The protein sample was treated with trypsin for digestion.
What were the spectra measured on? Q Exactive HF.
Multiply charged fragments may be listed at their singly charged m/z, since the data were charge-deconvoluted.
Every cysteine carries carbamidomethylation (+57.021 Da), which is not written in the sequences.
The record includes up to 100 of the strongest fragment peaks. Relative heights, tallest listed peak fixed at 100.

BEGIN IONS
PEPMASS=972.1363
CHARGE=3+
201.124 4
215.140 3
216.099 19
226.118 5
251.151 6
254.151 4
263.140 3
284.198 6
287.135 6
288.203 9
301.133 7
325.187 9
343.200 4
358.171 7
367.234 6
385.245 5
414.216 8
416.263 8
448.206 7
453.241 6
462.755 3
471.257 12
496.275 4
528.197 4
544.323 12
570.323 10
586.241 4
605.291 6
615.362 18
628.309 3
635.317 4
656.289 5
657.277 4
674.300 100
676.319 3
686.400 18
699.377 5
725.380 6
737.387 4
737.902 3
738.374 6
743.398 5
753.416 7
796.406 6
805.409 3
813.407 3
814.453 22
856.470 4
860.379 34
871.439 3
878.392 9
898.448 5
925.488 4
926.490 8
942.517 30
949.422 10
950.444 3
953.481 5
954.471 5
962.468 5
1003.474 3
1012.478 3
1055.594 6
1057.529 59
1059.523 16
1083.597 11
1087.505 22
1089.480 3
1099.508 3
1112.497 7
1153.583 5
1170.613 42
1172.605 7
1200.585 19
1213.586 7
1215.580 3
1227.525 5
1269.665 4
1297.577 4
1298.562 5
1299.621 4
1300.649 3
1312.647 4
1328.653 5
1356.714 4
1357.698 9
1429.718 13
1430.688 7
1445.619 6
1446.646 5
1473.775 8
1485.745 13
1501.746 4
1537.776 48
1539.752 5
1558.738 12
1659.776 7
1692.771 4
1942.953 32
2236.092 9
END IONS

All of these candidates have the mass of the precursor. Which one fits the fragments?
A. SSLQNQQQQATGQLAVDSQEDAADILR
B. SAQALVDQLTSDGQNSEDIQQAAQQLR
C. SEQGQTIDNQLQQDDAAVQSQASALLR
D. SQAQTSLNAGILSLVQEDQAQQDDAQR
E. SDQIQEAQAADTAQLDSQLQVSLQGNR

B. The b and y ions that match come to 1 for A, 15 for B, 1 for C, 3 for D and 0 for E.

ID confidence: fairly confident, 90%
Identified fragments:
- 284.198: internal-ALV
- 287.135: b3
- 288.203: y2
- 325.187: internal-QLT-H2O
- 343.200: internal-QLT
- 358.171: b4
- 416.263: y3
- 453.241: b5-H2O
- 471.257: b5
- 544.323: y4
- 570.323: b6
- 615.362: y5
- 686.400: y6
- 813.407: b8
- 814.453: y7
- 925.488: y8-NH3
- 926.490: b9
- 942.517: y8
- 1055.594: y9
- 1153.583: y10-NH3
- 1170.613: y10
- 1213.586: y22-H2O++